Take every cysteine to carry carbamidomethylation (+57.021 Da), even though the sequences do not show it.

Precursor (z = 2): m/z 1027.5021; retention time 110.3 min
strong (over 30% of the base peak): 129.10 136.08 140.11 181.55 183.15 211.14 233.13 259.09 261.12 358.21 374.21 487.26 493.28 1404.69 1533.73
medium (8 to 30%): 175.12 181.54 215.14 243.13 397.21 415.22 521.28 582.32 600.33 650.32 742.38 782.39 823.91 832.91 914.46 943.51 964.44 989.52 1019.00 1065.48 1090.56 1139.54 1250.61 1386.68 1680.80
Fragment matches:
989.52  y8
1090.56  y9 +T
1404.69  y12 +GQE
1533.73  y13 +E
1680.80  y14 +F
261.12  b2 +YP
374.21  b3 +L
521.28  b4 +F
650.32  b5 +E
964.44  b8 +GQE
1065.48  b9 +T
1250.61  b11 +GK
782.39  b13(2+) +K[Propionyl]E
832.91  b14(2+) +T
259.09  y2-18
1386.68  y12-18
823.91  b14-18(2+)
233.13  a2
493.28  a4
183.15  int(PL-28)
211.14  int(PL)
215.14  int(TI)
243.13  int(IE)
358.21  int(PLF)
397.21  int(K[Propionyl]ET-18)
415.22  int(K[Propionyl]ET)
487.26  int(PLFE)
136.08  Y immonium
Likeliest peptide: YPLFEGQETGKK[Propionyl]ETIEE, 75%; alternatively YPLFEGQETGK[Propionyl]KETIEE, 10%
Positional isomers that this scan does not fully resolve.
Protein match: Glycine--tRNA ligase (GARS1, P41250)
Residues: 723-739
Species: Homo sapiens

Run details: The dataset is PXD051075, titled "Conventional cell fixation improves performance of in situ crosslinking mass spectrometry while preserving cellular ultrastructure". The study's record names Escherichia coli and Homo sapiens. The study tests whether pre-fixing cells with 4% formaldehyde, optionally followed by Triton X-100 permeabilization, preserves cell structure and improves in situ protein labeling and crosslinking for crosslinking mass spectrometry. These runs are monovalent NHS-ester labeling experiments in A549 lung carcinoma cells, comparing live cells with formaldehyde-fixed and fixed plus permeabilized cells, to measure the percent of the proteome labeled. Sample details: strain: A549; material: cells; treatment: no fixation; dose: 1 mM labeling reagent; time: 30 min labeling; medium: Ham's F-12K with 10% FBS. The protease here was trypsin. Acquired on Orbitrap Eclipse with HCD.